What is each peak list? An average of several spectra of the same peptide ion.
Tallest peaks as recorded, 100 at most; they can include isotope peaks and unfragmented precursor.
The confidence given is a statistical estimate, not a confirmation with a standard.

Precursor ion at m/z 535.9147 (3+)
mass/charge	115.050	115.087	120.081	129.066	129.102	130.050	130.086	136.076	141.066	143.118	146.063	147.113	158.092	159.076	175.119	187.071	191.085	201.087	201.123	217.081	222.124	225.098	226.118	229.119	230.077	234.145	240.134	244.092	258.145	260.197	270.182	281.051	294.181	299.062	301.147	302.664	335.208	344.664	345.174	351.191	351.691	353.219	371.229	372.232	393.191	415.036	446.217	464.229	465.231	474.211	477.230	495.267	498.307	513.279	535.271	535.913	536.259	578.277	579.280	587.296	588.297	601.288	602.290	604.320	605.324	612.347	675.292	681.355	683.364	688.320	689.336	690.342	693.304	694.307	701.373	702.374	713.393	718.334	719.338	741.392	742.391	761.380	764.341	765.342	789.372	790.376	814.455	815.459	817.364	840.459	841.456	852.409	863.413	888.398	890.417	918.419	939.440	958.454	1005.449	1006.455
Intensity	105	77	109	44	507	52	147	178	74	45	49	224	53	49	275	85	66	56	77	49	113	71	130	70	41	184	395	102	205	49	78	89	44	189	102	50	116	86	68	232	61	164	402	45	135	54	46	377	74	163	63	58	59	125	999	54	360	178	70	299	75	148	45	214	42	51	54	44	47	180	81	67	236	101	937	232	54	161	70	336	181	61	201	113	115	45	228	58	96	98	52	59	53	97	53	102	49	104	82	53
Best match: RMGELMAESHASMR (0.99)
PTMs: none | Chemical formula: C63H108N22O21S3 | Explained intensity: 24% | Residues the ladder does not order: R1-G3, S12-M13
Peak assignments: 464.229 (y_4), 587.296 (b_5), 175.119 (y_1), 688.320 (y_6), 474.211 (b_4), 718.334 (b_6), 601.288 (y_5), 393.191 (y_3), 789.372 (b_7), 301.147 (y_5++), 918.419 (b_8), 888.398 (y_8), 817.364 (y_7), 344.664 (y_6++), 1005.449 (b_9), 689.336 (y_6 13C), 588.297 (b_5 13C), 465.231 (y_4 13C), 719.338 (b_6 13C), 345.174 (b_3), 690.342 (a_6), 761.380 (a_7), 535.913 (parent+++), 1006.455 (b_9 13C), 890.417 (a_8), 158.092 (y_1-NH3), 446.217 (y_4-H2O), 602.290 (y_5 13C), 790.376 (b_7 13C)

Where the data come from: Sample from Escherichia coli. Fragmented using HCD.